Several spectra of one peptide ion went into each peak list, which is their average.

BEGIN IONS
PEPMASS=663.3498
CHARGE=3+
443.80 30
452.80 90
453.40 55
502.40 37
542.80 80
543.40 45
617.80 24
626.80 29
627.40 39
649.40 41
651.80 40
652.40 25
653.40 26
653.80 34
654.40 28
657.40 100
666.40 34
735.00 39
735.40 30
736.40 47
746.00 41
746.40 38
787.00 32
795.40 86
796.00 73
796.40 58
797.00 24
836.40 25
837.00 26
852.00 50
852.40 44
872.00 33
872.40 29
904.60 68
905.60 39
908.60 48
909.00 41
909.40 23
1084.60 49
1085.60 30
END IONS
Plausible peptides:
* TALIVYAHQSPASFNAAAR - 0.99
Modified residues: none
Elemental formula: C89H138N26O26
Stretches of unproven order: T1-A2, Y6-S10, P11-A12, N15-A16, A18-R19
Ion assignments: 443.80: y9-H2O(2+); 452.80: y9(2+); 502.40: y5; 542.80: b10(2+); 617.80: b12-H2O(2+); 626.80: b12(2+); 649.40: y6; 657.40: prec-H2O(3+); 736.40: y7; 746.00: y14(2+); 795.40: y15(2+); 836.40: b16(2+); 852.00: y16(2+); 872.00: b17(2+); 904.60: y9; 905.60: y9 M+1; 908.60: y17(2+); 1084.60: b10; 1085.60: b10 M+1

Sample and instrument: The sample was taken from Danio rerio. Tandem mass spectra were obtained by CID. Expect fragment mass errors of up to 0.5 m/z.